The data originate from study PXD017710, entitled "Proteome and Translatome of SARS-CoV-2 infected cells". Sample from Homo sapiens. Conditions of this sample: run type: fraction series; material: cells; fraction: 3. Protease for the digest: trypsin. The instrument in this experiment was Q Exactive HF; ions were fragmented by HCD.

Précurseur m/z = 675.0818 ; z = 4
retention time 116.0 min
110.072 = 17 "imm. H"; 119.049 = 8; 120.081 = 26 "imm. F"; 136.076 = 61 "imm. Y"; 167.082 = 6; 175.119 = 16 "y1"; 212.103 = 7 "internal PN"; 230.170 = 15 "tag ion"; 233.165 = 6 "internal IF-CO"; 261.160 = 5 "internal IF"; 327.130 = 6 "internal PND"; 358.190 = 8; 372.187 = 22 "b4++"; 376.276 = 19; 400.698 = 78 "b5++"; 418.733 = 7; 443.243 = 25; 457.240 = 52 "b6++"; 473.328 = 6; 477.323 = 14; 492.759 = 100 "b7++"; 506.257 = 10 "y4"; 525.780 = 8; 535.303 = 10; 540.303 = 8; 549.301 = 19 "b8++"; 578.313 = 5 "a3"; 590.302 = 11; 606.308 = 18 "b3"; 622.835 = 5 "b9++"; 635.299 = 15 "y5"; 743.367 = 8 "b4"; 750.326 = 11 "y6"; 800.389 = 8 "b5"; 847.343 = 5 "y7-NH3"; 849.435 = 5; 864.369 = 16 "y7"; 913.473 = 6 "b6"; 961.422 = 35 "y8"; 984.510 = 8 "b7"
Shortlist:
1. [TMT6plex]-DNFHGLAIFLDTYPNDETTER (confidence 0.99)
Modifications: a TMT 6/10/11-plex tag on the N-terminus
Error: +2.2 ppm
Bonds covered: 13 of 20
Protein match: Vesicular integral-membrane protein VIP36 (LMAN2, Q12907)